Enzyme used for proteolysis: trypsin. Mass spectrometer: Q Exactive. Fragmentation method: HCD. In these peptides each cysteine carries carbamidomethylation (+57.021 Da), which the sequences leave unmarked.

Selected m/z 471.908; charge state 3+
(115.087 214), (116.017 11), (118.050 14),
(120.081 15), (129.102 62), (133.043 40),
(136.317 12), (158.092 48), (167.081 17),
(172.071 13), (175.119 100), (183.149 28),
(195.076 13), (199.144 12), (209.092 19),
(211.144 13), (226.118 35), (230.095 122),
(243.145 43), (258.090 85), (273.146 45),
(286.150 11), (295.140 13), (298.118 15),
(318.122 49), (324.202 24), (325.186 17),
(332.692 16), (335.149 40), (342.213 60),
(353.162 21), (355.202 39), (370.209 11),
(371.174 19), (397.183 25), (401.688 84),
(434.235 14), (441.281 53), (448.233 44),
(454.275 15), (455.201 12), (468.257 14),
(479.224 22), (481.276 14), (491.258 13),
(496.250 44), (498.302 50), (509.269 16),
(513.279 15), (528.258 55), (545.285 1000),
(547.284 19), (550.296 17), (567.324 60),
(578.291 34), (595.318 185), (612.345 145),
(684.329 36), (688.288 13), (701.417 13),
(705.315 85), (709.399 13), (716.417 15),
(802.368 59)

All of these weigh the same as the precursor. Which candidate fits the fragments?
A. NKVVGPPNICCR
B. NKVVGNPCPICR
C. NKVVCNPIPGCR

Select B (NKVVGNPCPICR).

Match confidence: 99%
Matched peaks: 133.043 is imm(C(cam)), 158.092 is y1-NH3, 172.071 is GN internal, 175.119 is y1, 183.149 is PI-CO internal, 199.144 is VV internal, 211.144 is PI internal, 226.118 is b2-NH3, 230.095 is PC-CO internal, 243.145 is b2, 258.090 is PC internal, 273.146 is y4++, 318.122 is y2-NH3, 324.202 is b3-H2O, 325.186 is b3-NH3, 335.149 is y2, 342.213 is b3, 353.162 is y5++, 355.202 is b7++, 370.209 is VVGN internal, 371.174 is CPI internal, 401.688 is y6++, 441.281 is b4, 448.233 is y3, 481.276 is b5-NH3, 498.302 is b5, 528.258 is y4-NH3, 545.285 is y4, 595.318 is b6-NH3, 612.345 is b6, 688.288 is y5-NH3, 705.315 is y5, 709.399 is b7, 802.368 is y6